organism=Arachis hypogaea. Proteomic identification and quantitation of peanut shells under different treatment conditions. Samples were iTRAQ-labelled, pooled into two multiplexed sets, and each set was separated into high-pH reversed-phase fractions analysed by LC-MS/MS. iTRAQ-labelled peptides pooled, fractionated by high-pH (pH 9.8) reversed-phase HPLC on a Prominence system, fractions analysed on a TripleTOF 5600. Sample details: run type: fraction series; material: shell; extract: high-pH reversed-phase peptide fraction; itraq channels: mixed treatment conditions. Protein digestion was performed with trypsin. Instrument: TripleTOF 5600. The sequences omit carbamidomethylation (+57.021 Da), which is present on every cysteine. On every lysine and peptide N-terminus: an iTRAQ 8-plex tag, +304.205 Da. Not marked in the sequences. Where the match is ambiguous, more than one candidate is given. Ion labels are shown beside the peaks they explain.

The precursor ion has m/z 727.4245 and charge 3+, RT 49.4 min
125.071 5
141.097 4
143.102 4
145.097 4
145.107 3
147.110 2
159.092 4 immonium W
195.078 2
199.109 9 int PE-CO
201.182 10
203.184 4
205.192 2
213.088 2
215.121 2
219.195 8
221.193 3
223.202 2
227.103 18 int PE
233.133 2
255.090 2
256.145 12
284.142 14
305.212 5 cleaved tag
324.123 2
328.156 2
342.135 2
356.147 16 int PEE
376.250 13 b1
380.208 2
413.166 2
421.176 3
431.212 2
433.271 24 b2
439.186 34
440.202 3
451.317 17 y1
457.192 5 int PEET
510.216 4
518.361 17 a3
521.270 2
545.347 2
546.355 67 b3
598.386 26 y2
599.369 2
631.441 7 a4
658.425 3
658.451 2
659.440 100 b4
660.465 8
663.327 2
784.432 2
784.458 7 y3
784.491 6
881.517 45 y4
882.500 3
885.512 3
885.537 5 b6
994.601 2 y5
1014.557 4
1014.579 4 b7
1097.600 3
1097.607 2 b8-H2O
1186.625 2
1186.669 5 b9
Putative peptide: AGLIPEETALPWFK, confident, 99%
Explained intensity: 68%
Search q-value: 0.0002
Source protein: Chlorophyll a-b binding protein, chloroplastic (Ahy_A07g031002, A0A445C2K4)
Residues: 122-135
Protein's organism: Arachis hypogaea
Neutral mass: 2179.252 Da
Order taken from the database: P5-E6, T8-A9